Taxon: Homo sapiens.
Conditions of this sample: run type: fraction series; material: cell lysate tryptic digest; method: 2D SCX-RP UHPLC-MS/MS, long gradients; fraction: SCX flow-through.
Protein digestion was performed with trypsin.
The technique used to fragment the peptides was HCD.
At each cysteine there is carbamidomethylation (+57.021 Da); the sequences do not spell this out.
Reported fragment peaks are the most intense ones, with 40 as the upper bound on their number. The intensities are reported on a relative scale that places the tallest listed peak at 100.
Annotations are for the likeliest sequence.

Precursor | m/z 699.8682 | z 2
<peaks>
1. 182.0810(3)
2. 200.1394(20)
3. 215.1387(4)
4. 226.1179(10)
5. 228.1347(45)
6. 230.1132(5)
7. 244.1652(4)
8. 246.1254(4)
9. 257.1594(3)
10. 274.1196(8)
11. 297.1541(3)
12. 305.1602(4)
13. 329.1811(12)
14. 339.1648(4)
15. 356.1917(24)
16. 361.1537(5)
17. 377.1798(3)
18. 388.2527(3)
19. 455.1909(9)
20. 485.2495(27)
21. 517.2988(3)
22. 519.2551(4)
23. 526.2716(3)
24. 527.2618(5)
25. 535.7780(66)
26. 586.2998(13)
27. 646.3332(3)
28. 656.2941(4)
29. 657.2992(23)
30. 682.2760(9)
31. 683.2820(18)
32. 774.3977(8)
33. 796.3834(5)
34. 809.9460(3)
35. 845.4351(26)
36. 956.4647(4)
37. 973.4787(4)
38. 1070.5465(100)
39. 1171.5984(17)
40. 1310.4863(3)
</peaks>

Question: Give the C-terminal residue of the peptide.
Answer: K (lysine).

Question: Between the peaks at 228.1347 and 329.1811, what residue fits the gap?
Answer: Gap 101.0464: threonine (T), residue mass 101.0477.

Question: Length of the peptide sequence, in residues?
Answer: Residues: 12.

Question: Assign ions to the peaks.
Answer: y(3) (388.25), y(4) (517.30), y(5) (646.33), y(6) (774.40), y(7) (845.44), y(8) (973.48), y(9) (1070.55), y(9)^2 (535.78), y(10) (1171.60), y(10)^2 (586.30), b(2) (228.13), b(3) (329.18), y(2)-H2O (257.16), y(8)-NH3 (956.46), y(9)-NH3^2 (527.26), a(2) (200.14), int IT (215.14), int PQ (226.12), int PQA (297.15)

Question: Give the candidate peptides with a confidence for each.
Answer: (carb)-AITPQAQEELQK (near certain, 99%)

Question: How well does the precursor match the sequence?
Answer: The calculated m/z equals 699.8648; accordingly, the error equals +4.9 ppm.

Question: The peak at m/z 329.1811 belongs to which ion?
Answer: The signal at m/z 329.1811 is annotated b(3): the first 3 residues (AIT), charge 1+.